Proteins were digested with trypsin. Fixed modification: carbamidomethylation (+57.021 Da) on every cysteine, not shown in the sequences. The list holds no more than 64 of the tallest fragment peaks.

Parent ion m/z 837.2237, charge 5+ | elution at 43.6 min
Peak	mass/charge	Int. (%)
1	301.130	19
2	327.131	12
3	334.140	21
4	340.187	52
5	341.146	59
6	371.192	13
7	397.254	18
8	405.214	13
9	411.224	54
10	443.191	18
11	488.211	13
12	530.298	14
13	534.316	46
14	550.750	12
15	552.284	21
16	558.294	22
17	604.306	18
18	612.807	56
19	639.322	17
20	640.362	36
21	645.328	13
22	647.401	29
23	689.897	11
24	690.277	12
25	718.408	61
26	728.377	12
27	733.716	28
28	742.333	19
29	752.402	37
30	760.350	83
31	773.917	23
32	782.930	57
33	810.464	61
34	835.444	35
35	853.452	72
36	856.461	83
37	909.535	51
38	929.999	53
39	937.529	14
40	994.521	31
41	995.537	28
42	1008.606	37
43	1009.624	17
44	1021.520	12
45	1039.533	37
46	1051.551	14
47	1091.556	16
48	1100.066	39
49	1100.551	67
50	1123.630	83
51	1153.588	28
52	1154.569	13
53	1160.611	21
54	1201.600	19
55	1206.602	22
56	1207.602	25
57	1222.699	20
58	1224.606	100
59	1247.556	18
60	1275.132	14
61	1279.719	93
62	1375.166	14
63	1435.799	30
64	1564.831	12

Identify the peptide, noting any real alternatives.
{"KYM(ox)LSLTWNAPIEAFSDPNEFFEGVGVDVVYLHLHK": "fairly confident"}

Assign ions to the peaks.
[(1224.606, "b10"), (1279.719, "y11"), (856.461, "y15²⁺"), (1123.630, "y9"), (853.452, "b7"), (810.464, "y6"), (718.408, "y13²⁺"), (341.146, "internal PNE"), (782.930, "y14²⁺"), (612.807, "b10²⁺"), (411.224, "internal APIE"), (929.999, "y16²⁺"), (340.187, "internal PIE"), (909.535, "y7"), (534.316, "y4"), (1100.066, "y19²⁺"), (1039.533, "b8"), (1008.606, "y8"), (752.402, "b6"), (640.362, "y11²⁺"), (835.444, "b7-H2O"), (994.521, "y17²⁺"), (1435.799, "y13"), (647.401, "y5"), (733.716, "y19³⁺"), (1207.602, "b10-H2O iso1"), (773.917, "y14-H2O²⁺"), (1206.602, "b10-H2O"), (558.294, "internal PIEAF"), (552.284, "b4"), (334.140, "internal FEG"), (1160.611, "b10-CH4SO"), (1222.699, "y10"), (301.130, "internal WN"), (397.254, "y3"), (639.322, "b5"), (1091.556, "y19-NH3²⁺"), (1051.551, "y18²⁺"), (645.328, "internal PIEAFS"), (371.192, "internal VGVD"), (327.131, "internal DPN"), (1021.520, "b8-H2O"), (689.897, "y12²⁺")]

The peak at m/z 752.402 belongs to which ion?
m/z 752.402 is assigned as b6, that is, the first 6 residues (KYMLSL), charge 1+.

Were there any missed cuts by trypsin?
1 (after K1).

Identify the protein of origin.
NADPH quinone reductase MdaB (B0X69_07720, A0A4Y4WSK1, Helicobacter pylori), residues 118 to 153.

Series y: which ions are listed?
y3, y4, y5, y6, y7, y8, y9, y10, y11, y12, y13, y14, y15, y16, y17, y18 and y19.